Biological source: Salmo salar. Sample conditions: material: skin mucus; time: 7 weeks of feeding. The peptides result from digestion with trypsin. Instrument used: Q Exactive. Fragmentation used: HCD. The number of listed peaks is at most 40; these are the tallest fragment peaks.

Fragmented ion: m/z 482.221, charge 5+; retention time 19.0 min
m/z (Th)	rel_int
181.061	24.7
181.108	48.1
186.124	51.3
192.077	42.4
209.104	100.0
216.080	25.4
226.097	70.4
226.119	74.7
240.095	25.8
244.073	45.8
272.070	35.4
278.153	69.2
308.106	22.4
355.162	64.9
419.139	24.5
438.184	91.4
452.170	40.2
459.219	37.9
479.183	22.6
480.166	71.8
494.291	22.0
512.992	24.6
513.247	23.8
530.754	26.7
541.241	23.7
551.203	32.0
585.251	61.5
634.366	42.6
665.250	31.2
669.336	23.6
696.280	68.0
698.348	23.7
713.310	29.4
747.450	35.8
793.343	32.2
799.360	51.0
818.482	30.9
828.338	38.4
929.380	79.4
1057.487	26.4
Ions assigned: {"181.108": "internal AH-CO", "186.124": "internal GK", "209.104": "internal AH", "226.119": "internal PQ", "240.095": "b4-H2O^2+", "272.070": "b2-NH3", "278.153": "y2", "308.106": "internal FC(+57.02)", "355.162": "internal PQE", "438.184": "y3", "479.183": "b4-H2O", "480.166": "b4-NH3", "541.241": "internal PQEW", "551.203": "b5-NH3", "585.251": "y4", "665.250": "b7-NH3", "669.336": "internal PQEWK", "696.280": "y5-NH3", "713.310": "y5", "793.343": "b8-NH3", "799.360": "y12^2+", "828.338": "y6", "929.380": "y7", "1057.487": "y8"}
Assignment: QC(+57.02)AHAGGKPQEWKTDQFC(+57.02)MK
Match confidence: high, 90%
PTMs: carbamidomethylation on C2 and carbamidomethylation on C18; Molecular formula: C102H155N31O31S3; Matched intensity: 68%; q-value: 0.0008; Measured neutral mass: 2406.069 Da